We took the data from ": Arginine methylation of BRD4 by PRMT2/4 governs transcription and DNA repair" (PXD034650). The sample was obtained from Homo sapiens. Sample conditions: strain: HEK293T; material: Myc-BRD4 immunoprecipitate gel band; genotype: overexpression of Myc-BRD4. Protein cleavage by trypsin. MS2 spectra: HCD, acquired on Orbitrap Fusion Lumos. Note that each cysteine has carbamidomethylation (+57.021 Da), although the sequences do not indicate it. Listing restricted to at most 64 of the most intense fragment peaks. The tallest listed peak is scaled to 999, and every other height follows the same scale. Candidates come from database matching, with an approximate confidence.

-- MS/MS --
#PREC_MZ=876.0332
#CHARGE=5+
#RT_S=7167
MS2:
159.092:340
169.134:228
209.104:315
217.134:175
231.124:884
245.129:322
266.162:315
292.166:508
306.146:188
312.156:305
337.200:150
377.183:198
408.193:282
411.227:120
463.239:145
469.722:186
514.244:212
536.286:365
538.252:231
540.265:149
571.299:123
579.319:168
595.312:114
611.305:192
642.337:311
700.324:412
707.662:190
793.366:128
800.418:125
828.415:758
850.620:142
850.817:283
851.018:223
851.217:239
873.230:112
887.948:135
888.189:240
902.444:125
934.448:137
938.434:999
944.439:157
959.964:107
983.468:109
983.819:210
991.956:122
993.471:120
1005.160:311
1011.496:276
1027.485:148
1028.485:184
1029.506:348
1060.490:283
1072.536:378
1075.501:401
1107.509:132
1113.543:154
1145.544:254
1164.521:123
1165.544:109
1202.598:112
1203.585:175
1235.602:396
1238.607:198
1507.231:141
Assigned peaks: y(5) at 595.312, y(8) +PMD at 938.434, y(8) 2+ at 469.722, y(9) +H at 1075.501, y(9) 2+ at 538.252, y(10) +K at 1203.585, y(15) 2+ at 934.448, y(16) 2+ +D at 991.956, y(17) 2+ +H at 1060.490, y(19) 2+ +GL at 1145.544, y(26) 2+ at 1507.231, y(26) 3+ at 1005.160, b(2) +KH at 266.162, b(3) +A at 337.200, b(5) +AY at 571.299, b(6) +A at 642.337, b(7) +W at 828.415, b(8) 2+ +P at 463.239, b(9) +F at 1072.536, b(10) +Y at 1235.602, y(9)-CH4SO at 1011.496, y(15)-CH4SO 2+ at 902.444, y(16)-CH4SO 2+ at 959.964, y(17)-CH4SO 2+ at 1028.485, y(19)-CH4SO 2+ at 1113.543, a(7) at 800.418, AAY internal at 306.146, PVD internal at 312.156, AAYA internal at 377.183, PFY internal at 408.193, PVDV internal at 411.227, PFYK internal at 536.286, PVDVE internal at 540.265, PVDVEA internal at 611.305, W immonium at 159.092
Interpretation: KHAAYAWPFYKPVDVEALGLHDYCDIIKHPMDM(ox)STIK, possible, 55%; or KHAAYAWPFYKPVDVEALGLHDYCDIIKHPM(ox)DMSTIK, unlikely, 35%
Positional isomers that this scan does not fully resolve.
Species: Homo sapiens
Measured neutral mass: 4375.130 Da